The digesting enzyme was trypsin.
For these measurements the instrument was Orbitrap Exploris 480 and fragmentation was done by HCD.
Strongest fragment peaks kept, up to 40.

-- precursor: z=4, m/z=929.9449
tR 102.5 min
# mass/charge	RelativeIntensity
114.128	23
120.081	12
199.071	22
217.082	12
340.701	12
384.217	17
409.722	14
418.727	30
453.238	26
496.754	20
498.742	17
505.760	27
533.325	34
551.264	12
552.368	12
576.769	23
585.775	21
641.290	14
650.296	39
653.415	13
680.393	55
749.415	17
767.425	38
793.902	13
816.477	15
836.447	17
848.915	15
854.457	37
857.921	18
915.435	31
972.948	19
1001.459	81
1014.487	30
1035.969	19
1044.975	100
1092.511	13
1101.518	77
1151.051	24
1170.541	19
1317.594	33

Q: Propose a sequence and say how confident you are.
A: [TMTpro]-EVFSSC[Carbamidomethyl]SSEVVLSGDDEEY[Phospho]QRIYTTK[TMTpro]
Assignment confidence: probable
Lower-ranked matches: [TMTpro]-EVFSSC[Carbamidomethyl]SSEVVLSGDDEEYQRIY[Phospho]TTK[TMTpro], unlikely

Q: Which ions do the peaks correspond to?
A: 1044.975 is y(14)++ | 1001.459 is y(13)++ | 1101.518 is b(7) | 680.393 is b(3) | 767.425 is b(4) | 854.457 is b(5) | 533.325 is b(2) | 1317.594 is b(9) | 915.435 is y(11)++ | 1014.487 is b(6) | 1151.051 is y(16)++ | 199.071 is int(SE-H2O) | 1170.541 is b(8)-H2O | 1035.969 is y(14)-H2O++ | 972.948 is y(12)++ | 857.921 is y(10)++ | 836.447 is b(5)-H2O | 749.415 is b(4)-H2O | 816.477 is y(4) | 848.915 is y(10)-H2O++ | 1092.511 is y(15)-H2O++ | 653.415 is y(3) | 120.081 is imm. F | 552.368 is y(2) | 217.082 is int(SE)

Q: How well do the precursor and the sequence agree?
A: Computed m/z 929.9438, giving +1.2 ppm error.

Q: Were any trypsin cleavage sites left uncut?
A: Yes, 1; the enzyme did not cut after R21.

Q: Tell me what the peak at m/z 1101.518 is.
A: At m/z 1101.518: b(7), corresponding to the first 7 residues (EVFSSCS), charge 1+.